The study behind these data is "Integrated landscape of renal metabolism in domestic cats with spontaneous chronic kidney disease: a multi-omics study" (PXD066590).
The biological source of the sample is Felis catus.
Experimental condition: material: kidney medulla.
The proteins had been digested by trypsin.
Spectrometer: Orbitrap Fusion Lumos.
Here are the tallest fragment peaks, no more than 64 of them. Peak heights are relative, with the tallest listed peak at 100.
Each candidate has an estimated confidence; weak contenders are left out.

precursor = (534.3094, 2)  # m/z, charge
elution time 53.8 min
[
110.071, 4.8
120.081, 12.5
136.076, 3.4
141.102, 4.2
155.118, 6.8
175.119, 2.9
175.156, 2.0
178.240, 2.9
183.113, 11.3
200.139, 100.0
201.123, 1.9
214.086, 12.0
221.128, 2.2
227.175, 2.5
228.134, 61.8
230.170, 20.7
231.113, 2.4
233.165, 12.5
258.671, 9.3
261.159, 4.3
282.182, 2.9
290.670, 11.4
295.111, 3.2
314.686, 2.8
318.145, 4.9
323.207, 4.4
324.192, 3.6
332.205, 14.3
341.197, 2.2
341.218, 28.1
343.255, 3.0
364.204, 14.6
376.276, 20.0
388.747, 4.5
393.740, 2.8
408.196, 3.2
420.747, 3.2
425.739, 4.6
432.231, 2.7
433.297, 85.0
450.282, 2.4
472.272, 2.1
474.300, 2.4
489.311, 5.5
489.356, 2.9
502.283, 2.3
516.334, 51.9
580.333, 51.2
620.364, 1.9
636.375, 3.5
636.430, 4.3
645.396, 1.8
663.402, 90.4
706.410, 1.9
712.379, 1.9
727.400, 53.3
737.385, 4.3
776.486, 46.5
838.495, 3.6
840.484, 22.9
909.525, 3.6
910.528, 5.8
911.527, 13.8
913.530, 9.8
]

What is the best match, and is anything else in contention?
{"NILFM(+15.99)GK(+229.16)": 0.99}

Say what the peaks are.
ion	m/z
imm(F)	120.081
a2	200.139
int IL	227.175
b2	228.134
intact tag	230.170
int LF-CO	233.165
int LF	261.159
int FM(+15.99)	295.111
b3-H2O	323.207
b3-NH3	324.192
y4-CH4SO++	332.205
b3	341.218
y4++	364.204
y1	376.276
y5-CH4SO++	388.747
int LFM(+15.99)	408.196
y5++	420.747
y2	433.297
y3-CH4SO	516.334
y3	580.333
y4-CH4SO	663.402
y4	727.400
y5-CH4SO	776.486
y5	840.484

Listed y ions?
y1, y2, y3, y4 and y5.

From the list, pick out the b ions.
b2 and b3.